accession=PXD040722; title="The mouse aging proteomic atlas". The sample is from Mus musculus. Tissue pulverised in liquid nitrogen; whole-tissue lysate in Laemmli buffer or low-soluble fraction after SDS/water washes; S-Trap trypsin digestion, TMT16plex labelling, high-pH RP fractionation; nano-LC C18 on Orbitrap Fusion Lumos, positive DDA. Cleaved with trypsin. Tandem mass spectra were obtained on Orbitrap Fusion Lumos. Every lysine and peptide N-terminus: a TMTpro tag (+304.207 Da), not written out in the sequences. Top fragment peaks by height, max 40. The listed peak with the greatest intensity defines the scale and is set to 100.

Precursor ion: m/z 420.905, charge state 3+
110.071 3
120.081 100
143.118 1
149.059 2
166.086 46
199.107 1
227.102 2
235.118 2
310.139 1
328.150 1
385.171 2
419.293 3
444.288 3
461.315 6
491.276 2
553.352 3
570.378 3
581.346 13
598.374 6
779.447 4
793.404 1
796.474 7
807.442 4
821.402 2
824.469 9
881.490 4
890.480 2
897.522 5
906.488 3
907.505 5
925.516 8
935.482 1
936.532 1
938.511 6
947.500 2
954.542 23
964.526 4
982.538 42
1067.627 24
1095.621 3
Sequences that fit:
  RHPETGLF (99%)
Intensity explained: 89% | Bonds covered: 6 of 7 | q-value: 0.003 | Protein: Advanced glycosylation end product-specific receptor (Ager, Q62151) | Location: 178-185 | Organism: Mus musculus | Neutral mass: 1259.693 Da | Order not fixed by the main ion series: P3-E4
Matched peaks: 110.071 -> imm. H; 120.081 -> imm. F; 166.086 -> y1; 199.107 -> internal PE-CO; 227.102 -> internal PE; 235.118 -> internal HP; 310.139 -> internal PET-H2O; 328.150 -> internal PET; 385.171 -> internal PETG; 461.315 -> b1; 570.378 -> a2; 581.346 -> b2-NH3; 598.374 -> b2; 796.474 -> a4; 807.442 -> b4-NH3; 824.469 -> b4; 897.522 -> a5; 907.505 -> b5-H2O; 925.516 -> b5; 954.542 -> a6; 964.526 -> b6-H2O; 982.538 -> b6; 1067.627 -> a7; 1095.621 -> b7